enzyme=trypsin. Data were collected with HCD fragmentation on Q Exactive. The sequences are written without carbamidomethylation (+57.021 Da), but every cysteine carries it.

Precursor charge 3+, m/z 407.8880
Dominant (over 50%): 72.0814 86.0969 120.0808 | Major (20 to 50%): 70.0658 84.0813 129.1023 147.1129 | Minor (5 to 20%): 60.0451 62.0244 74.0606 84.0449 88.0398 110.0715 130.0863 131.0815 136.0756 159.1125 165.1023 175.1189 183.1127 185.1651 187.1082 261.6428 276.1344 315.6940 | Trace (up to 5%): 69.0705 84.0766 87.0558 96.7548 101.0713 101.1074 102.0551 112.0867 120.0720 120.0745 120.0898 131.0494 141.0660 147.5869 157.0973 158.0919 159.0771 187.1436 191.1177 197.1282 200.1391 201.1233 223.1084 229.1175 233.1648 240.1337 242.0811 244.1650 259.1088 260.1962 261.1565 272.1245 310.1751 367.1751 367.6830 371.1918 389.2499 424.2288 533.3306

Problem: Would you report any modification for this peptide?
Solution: No modification to report.

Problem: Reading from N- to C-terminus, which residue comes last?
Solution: It is lysine (K).

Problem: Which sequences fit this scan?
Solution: FQVLDTEKNK [secure, 99%]

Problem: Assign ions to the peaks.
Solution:
72.0814  Imm-V
74.0606  y1²⁺
84.0449  Imm-E-H2O
84.0813  Imm-K-NH3
86.0969  Imm-L/I
87.0558  Imm-N
88.0398  Imm-D
101.0713  Imm-Q
101.1074  Imm-K
102.0551  Imm-E
120.0808  Imm-F
129.1023  y1-H2O
130.0863  y1-NH3
131.0815  y2²⁺
147.1129  y1
201.1233  internal LD-CO
229.1175  internal LD
259.1088  b2-NH3
261.1565  y2
276.1344  b2
310.1751  y5²⁺
367.6830  y6²⁺
389.2499  y3
424.2288  y7²⁺

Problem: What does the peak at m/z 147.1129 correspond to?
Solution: The identity of the m/z 147.1129 peak is y1: the last residue (K), charge 1+.

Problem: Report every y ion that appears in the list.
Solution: y1, y2, y3, y5, y6 and y7.

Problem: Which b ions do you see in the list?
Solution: b2.